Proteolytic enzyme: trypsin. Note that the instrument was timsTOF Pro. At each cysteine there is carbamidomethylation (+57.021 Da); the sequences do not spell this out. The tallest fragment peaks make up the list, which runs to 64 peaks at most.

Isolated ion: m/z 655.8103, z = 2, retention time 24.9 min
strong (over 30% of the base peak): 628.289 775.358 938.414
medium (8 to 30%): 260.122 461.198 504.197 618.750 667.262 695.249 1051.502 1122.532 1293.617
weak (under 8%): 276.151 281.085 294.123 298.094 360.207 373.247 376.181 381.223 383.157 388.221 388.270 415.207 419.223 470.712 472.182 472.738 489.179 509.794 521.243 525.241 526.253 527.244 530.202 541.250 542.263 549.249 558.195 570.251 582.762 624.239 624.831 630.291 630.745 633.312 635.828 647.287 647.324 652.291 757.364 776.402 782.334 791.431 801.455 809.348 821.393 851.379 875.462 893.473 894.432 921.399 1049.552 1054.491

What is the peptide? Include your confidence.
1) STAIYFSCHPK [confident, 99%]

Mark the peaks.
938.414,y7+
775.358,y6+
628.289,y5+
1051.502,y8+
260.122,b3+
1122.532,y9+
461.198,y7-NH3++
541.250,y4+
298.094,int(CH)
381.223,y3+
526.253,y8++
582.762,b10++
558.195,int(YFSC)
921.399,y7-NH3+

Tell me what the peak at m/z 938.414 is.
The signal at m/z 938.414 corresponds to y7+, namely the last 7 residues (YFSCHPK), charge 1+.

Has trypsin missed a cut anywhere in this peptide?
No.